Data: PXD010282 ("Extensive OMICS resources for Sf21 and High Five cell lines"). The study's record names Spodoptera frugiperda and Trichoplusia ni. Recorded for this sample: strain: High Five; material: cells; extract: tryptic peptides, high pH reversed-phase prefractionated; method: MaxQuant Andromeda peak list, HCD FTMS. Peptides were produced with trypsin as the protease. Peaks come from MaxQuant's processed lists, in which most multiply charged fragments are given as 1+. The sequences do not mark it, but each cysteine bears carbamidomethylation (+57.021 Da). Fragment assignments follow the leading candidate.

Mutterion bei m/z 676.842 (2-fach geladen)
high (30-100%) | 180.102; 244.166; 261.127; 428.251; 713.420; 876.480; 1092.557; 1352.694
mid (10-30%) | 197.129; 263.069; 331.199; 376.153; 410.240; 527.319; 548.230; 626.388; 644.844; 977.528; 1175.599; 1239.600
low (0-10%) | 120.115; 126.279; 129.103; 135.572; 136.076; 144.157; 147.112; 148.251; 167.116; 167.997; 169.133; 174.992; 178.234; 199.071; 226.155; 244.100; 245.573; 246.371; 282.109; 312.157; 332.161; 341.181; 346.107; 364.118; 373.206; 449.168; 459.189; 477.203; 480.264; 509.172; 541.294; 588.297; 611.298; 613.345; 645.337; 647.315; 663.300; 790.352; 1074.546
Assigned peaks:
mz,ion
129.103,y1-18
136.076,imm. Y
147.112,y1
197.129,b2-64
226.155,y2-18
244.166,y2
261.127,b2
263.069,M[Oxidation]N[Deamidated] internal
312.157,b3-64
331.199,y3
346.107,M[Oxidation]N[Deamidated]T-18 internal
364.118,M[Oxidation]N[Deamidated]T internal
376.153,b3
410.240,y4-18
428.251,y4
459.189,b4-18
477.203,b4
480.264,y9-18^2+
527.319,y5
611.298,y11-18^2+
626.388,y6
644.844,parent-64^2+
663.300,b6-64
713.420,y7
876.480,y8
977.528,y9
1074.546,y10-18
1092.557,y10
1175.599,y11-64
1239.600,y11
Candidate peptides: {"IM[Oxidation]N[Deamidated]TYSVVPSPK": "almost certain, 99%"}
Mods: oxidation on M2 and deamidation on N3
Molecular formula: C60H97N13O20S
Calculated mass: 1351.6694 Da
Explained intensity: 76%
Bonds covered: 11 of 11
Order not shown by the fragments: none